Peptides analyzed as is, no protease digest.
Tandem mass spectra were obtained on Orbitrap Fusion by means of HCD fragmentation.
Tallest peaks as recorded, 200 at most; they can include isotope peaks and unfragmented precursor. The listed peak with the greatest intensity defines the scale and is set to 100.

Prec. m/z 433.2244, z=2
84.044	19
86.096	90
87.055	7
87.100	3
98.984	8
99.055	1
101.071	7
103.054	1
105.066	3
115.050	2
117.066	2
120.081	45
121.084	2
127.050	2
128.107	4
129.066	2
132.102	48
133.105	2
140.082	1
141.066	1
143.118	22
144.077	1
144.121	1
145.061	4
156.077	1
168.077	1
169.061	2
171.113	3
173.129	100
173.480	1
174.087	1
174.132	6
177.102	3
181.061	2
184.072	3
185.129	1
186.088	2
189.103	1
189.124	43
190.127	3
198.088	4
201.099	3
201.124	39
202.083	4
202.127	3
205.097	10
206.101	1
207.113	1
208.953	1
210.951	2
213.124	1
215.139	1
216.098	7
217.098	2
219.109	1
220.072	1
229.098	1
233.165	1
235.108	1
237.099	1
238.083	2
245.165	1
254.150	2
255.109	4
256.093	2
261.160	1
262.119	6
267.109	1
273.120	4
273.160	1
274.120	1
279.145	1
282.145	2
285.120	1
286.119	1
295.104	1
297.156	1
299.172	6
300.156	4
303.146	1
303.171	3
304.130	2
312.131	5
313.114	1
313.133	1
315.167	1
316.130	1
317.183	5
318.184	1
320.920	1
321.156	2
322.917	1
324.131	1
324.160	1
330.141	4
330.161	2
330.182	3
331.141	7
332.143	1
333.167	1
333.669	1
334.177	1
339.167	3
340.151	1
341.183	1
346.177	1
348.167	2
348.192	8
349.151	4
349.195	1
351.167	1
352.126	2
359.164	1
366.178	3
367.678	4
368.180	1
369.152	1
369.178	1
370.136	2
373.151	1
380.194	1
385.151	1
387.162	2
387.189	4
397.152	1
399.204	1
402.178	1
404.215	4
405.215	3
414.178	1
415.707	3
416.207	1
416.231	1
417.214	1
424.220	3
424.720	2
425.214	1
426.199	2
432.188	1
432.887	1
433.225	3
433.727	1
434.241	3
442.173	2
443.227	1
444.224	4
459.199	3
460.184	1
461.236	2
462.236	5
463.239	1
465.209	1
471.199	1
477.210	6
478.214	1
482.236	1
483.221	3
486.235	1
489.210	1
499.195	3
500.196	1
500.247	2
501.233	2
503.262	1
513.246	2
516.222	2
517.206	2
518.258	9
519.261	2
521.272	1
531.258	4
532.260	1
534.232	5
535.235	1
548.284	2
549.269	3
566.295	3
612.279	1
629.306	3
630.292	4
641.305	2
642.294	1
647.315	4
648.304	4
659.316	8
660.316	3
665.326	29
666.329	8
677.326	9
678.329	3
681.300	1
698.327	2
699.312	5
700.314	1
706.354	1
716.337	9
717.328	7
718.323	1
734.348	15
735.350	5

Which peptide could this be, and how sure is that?
SLFGGSQGL
Probability correct: 99%

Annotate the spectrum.
* 173.13 = a2+
* 86.10 = immonium L/I
* 132.10 = y1+
* 120.08 = immonium F
* 189.12 = y2+
* 201.12 = b2+
* 665.33 = y7+
* 84.04 = immonium Q-NH3
* 734.35 = b8+
* 205.10 = FG internal
* 518.26 = y6+
* 716.34 = b8-H2O+
* 677.33 = b7+
* 348.19 = b3+
* 666.33 = y7+ isotope
* 659.32 = b7-H2O+
* 87.06 = GG-CO internal
* 101.07 = immonium Q
* 216.10 = SQ internal
* 717.33 = b8-NH3+
* 262.12 = FGG internal
* 174.13 = a2+ isotope
* 299.17 = y3-H2O+
* 735.35 = b8+ isotope
* 462.24 = b5+
* 317.18 = y3+
* 349.15 = FGGS internal
* 300.16 = y3-NH3+
* 444.22 = b5-H2O+
* 531.26 = b6-H2O+
* 198.09 = SQ-H2O internal
* 202.08 = GGS internal
* 330.14 = GGSQ internal
* 387.19 = y4-NH3+
* 404.22 = y4+
* 255.11 = GSQ-H2O internal
* 648.30 = y7-NH3+
* 273.12 = GSQ internal
* 647.32 = y7-H2O+
* 145.06 = GS internal
* 184.07 = GGS-H2O internal
* 171.11 = y2-H2O+
* 549.27 = b6+
* 87.10 = immonium L/I isotope
* 424.22 = precursor-H2O++
* 190.13 = y2+ isotope
* 330.18 = b3-H2O+
* 660.32 = b7-H2O+ isotope
* 202.13 = b2+ isotope
* 177.10 = FG-CO internal
* 434.24 = a5+
* 433.23 = precursor++
* 678.33 = b7+ isotope
* 115.05 = GG internal
* 121.08 = immonium F isotope
* 461.24 = y5+
* 501.23 = y6-NH3+
* 133.11 = y1+ isotope
* 519.26 = y6+ isotope
* 117.07 = GS-CO internal
* 424.72 = precursor-H2O++ isotope
* 500.25 = y6-H2O+
* 127.05 = GS-H2O internal
* 186.09 = QG internal
* 521.27 = a6+
* 233.17 = LF-CO internal
* 261.16 = LF internal
* 349.20 = b3+ isotope
* 463.24 = b5+ isotope
* 706.35 = a8+
* 433.73 = precursor++ isotope
* 532.26 = b6-H2O+ isotope
* 318.18 = LFG internal
* 443.23 = y5-H2O+
* 206.10 = FG internal isotope

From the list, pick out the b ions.
b2, b3, b5, b6, b7 and b8.